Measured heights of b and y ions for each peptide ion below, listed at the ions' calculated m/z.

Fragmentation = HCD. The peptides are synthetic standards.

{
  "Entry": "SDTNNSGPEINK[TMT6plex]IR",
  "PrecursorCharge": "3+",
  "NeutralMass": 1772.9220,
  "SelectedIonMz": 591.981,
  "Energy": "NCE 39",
  "Mz": [175.119,203.066,288.203,304.114,323.234,380.256,436.798,501.319,549.845,578.356,621.872,678.893,735.915,759.504,786.439,800.412,872.588,1098.683,1155.705],
  "abundance": [42,27,4,7,2,13,28,7,62,100,76,40,20,6,10,4,3,4,3],
  "ann": ["y1","b2","y2","b3","y3++","y4++","y5++","y6++","y7++","y8++","y9++","y10++","y11++","y4","y12++","b13++","y5","y7","y8"]
}

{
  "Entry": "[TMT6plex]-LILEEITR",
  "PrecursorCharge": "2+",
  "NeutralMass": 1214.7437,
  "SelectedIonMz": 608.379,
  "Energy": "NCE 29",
  "Mz": [175.119,276.167,343.254,389.251,456.338,518.293,569.422,647.336,698.465,760.420,827.508,873.504,940.592,1041.639],
  "abundance": [51,5,59,53,31,62,17,16,61,38,100,75,48,35],
  "ann": ["y1","y2","b1","y3","b2","y4","b3","y5","b4","y6","b5","y7","b6","b7"]
}

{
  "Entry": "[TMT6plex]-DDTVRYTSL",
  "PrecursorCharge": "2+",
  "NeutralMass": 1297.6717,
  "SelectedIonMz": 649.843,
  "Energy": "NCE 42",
  "Mz": [132.102,219.134,320.182,345.197,408.724,460.224,483.245,490.256,540.780,561.272,584.296,639.346,660.340,738.414,816.441,839.462,954.489],
  "abundance": [15,34,4,35,47,82,1,4,9,100,16,6,43,10,2,42,30],
  "ann": ["y1","y2","y3","b1","b5++","b2","y4","b6++","b7++","b3","b8++","y5","b4","y6","b5","y7","y8"]
}

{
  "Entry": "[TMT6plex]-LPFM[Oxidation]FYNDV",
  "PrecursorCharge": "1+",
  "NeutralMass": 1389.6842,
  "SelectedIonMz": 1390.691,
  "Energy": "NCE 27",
  "Mz": [343.254,440.307,510.219,587.375,657.288,734.411,804.323,881.479,1044.543,1048.444,1158.586,1273.612],
  "abundance": [100,8,3,31,4,30,5,28,30,97,19,50],
  "ann": ["b1","b2","y4","b3","y5","b4","y6","b5","b6","y8","b7","b8"]
}